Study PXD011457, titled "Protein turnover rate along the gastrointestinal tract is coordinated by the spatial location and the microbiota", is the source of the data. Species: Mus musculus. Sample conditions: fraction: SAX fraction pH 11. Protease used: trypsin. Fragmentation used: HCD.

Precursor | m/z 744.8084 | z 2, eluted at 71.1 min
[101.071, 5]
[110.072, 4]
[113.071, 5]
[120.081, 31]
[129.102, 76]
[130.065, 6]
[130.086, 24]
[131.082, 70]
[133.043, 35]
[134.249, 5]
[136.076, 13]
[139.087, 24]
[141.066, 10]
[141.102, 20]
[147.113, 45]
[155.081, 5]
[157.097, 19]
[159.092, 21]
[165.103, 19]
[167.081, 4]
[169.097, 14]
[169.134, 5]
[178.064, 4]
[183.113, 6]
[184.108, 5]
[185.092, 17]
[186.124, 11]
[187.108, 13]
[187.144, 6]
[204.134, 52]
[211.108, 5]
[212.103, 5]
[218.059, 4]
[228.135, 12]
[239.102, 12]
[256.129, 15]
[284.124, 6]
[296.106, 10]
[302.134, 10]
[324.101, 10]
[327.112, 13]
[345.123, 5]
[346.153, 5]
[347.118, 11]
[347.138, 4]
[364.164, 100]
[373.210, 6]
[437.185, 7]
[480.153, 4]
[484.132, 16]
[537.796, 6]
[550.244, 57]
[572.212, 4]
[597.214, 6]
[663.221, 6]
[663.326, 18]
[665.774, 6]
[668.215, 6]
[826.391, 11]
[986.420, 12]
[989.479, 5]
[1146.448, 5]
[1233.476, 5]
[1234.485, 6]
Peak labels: y1-H2O = 129.102, y1-NH3 = 130.086, a1 = 131.082, immonium C(cam) = 133.043, immonium Y = 136.076, y1 = 147.113, internal-PS-CO = 157.097, immonium W = 159.092, internal-PS-H2O = 167.081, internal-PS = 185.092, y2-H2O = 186.124, y2-NH3 = 187.108, y2 = 204.134, internal-C[Carbamidomethyl]G = 218.059, a2 = 228.135, b2 = 256.129, internal-C[Carbamidomethyl]Y-CO = 296.106, internal-C[Carbamidomethyl]Y = 324.101, internal-PSC[Carbamidomethyl]-H2O = 327.112, internal-PSC[Carbamidomethyl] = 345.123, y3-H2O = 346.153, internal-WC[Carbamidomethyl] = 347.118, y3-NH3 = 347.138, y3 = 364.164, internal-C[Carbamidomethyl]YL = 437.185, internal-C[Carbamidomethyl]C[Carbamidomethyl]Y = 484.132, y4 = 550.244, internal-C[Carbamidomethyl]C[Carbamidomethyl]YL = 597.214, b5 = 663.221, y5 = 663.326, y10^2 = 665.774, internal-PSC[Carbamidomethyl]C[Carbamidomethyl]Y = 668.215, y6 = 826.391, y7 = 986.420, y8 = 1146.448, y9 = 1233.476, y9 13C = 1234.485
Potential peptides:
- [Carbamidomethyl]-TPSC[Carbamidomethyl]C[Carbamidomethyl]YLWC[Carbamidomethyl]GK - 90%
Modified residues: carbamidomethylation on the N-terminus, carbamidomethylation on C4, carbamidomethylation on C5 and carbamidomethylation on C9
Error: +1.8 ppm
Matched intensity: 76%
Bonds covered: 10 of 10
Measured neutral mass: 1487.602 Da